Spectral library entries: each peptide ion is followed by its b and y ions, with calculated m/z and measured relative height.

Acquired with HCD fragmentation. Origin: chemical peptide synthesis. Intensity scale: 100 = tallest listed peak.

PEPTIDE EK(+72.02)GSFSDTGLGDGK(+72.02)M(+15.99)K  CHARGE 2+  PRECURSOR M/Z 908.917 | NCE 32
147.11 9 y1
294.15 48 y2
330.17 67 b2
387.19 48 b3
447.22 3 y8 2+
474.22 30 b4
494.26 8 y3
551.29 92 y4
555.26 1 y10 2+
621.29 3 b5
662.29 5 b13 2+
666.31 28 y5
672.31 12 y12 2+
708.32 4 b6
723.33 100 y6
744.34 5 y14 2+
823.35 2 b7
836.42 22 y7
893.44 60 y8
924.39 3 b8
981.42 1 b9
994.49 61 y9
1094.50 4 b10
1109.51 36 y10
1196.55 68 y11
1266.55 1 b12
1323.57 1 b13
1343.61 27 y12
1430.65 9 y13
1487.67 33 y14
1523.69 1 b14

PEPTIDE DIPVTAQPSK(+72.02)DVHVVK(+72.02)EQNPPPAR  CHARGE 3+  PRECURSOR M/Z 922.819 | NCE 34
175.12 48 y1
229.12 16 b2
326.17 11 b3
343.21 8 y3
425.24 7 b4
440.26 14 y4
537.31 88 y5
651.36 19 y6
722.39 11 y12 2+
779.42 18 y7
908.46 26 y8
929.49 10 y15 2+
1021.54 100 y17 2+
1108.57 41 y9
1109.58 25 b10
1121.08 16 y19 2+
1171.61 38 y20 2+
1207.64 66 y10
1269.67 10 y22 2+
1306.71 33 y11
1443.77 38 y12
1542.84 12 y13
1658.87 10 b15

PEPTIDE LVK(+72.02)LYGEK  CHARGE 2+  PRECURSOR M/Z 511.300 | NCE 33
147.11 18 y1
213.16 14 b2
276.16 3 y2
333.18 22 y3
405.22 8 y6 2+
413.28 17 b3
454.76 5 y7 2+
496.24 37 y4
609.32 35 y5
809.44 100 y6
908.51 24 y7